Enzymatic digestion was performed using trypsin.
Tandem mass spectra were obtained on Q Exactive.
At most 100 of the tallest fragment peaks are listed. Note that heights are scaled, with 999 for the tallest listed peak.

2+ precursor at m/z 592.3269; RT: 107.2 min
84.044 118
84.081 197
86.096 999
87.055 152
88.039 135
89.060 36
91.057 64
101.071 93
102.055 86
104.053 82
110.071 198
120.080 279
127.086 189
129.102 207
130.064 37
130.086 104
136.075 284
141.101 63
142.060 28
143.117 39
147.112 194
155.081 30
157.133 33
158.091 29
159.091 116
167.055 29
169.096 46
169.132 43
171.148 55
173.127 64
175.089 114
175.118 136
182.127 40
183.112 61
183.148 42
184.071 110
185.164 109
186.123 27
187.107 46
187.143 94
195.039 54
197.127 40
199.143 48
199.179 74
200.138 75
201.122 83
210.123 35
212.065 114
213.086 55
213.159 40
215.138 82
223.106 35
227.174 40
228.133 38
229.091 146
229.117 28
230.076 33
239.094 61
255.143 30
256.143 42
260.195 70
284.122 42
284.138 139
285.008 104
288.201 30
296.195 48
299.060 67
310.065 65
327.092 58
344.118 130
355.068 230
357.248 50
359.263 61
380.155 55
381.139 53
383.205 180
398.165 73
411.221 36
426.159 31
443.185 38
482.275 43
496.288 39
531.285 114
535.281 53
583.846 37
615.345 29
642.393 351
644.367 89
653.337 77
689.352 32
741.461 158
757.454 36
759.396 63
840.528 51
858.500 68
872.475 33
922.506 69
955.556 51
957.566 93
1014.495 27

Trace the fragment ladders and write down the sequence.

The precursor at m/z 592.3269 with charge 2+ has a neutral mass of 1182.639 Da.

Beginning at water plus a proton (19.018), read the y ions from the C-terminus:
y1 147.112: +128.094 = K
y2 260.195: +113.083 = L/I
y3 359.263: +99.068 = V
y5 642.393: +283.130 = a gap, perhaps P + W
y6 741.461: +99.068 = V
y7 840.528: +99.067 = V
y8 955.556: +115.028 = D
Remaining mass between the last y ion and MH+: 228.09 = a gap, perhaps M + P, or N + N

b series, reading in from the N-terminus, initial value a proton (1.007):
b2 229.091: +228.084 = a gap, perhaps M + P, or N + N
b3 344.118: +115.027 = D
b4 443.185: +99.067 = V

Reading, N- to C-terminus: {228.084}DVV{283.130}VLK (unresolved stretches are given as masses). I and L are not distinguished.

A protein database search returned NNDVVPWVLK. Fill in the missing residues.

- NN: calculated 228.086, observed 228.084
- PW: calculated 283.132, observed 283.130
The whole peptide comes to 1182.640 Da, against 1182.639 measured.

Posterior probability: 99%
Assigned peaks: 84.081 (immonium K-NH3); 86.096 (immonium L/I); 87.055 (a1); 88.039 (immonium D); 129.102 (y1-H2O); 130.086 (y1-NH3); 147.112 (y1); 159.091 (immonium W); 212.065 (b2-NH3); 229.091 (b2); 260.195 (y2); 296.195 (int VVP); 327.092 (b3-NH3); 344.118 (b3); 359.263 (y3); 383.205 (int VPW); 411.221 (int DVVP); 426.159 (b4-NH3); 443.185 (b4); 482.275 (int VVPW); 496.288 (int PWVL); 642.393 (y5); 741.461 (y6); 840.528 (y7); 955.556 (y8)